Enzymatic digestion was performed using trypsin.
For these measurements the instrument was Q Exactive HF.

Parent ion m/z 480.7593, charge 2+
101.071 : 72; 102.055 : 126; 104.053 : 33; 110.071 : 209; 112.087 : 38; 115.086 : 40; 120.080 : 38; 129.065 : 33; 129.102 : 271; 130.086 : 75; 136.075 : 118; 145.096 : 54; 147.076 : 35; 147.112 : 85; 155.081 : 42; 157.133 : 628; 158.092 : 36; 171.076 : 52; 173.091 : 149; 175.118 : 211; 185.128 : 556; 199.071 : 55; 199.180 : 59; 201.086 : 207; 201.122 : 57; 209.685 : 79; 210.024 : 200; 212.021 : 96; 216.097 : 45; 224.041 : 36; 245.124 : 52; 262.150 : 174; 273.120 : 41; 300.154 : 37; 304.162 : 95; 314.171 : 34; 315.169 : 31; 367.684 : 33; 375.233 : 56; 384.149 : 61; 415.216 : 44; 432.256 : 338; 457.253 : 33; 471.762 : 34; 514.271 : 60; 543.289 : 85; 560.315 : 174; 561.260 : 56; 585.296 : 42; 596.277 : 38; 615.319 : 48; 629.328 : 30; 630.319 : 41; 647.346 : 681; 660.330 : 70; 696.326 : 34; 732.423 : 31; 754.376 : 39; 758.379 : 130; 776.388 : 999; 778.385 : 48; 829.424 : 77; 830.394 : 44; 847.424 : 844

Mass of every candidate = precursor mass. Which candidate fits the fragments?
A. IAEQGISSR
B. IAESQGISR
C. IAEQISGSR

B, IAESQGISR.

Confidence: almost certain
Peak assignments: 101.071 is Imm-Q; 102.055 is Imm-E; 112.087 is Imm-R-NH3; 157.133 is a2; 158.092 is y1-NH3; 173.091 is int(AE-CO); 175.118 is y1; 185.128 is b2; 201.086 is int(AE); 201.122 is int(IS); 216.097 is int(SQ); 245.124 is y2-NH3; 262.150 is y2; 273.120 is int(SQG); 314.171 is b3; 315.169 is y6-H2O^2+; 375.233 is y3; 432.256 is y4; 543.289 is y5-NH3; 560.315 is y5; 630.319 is y6-NH3; 647.346 is y6; 758.379 is y7-H2O; 776.388 is y7; 830.394 is y8-NH3; 847.424 is y8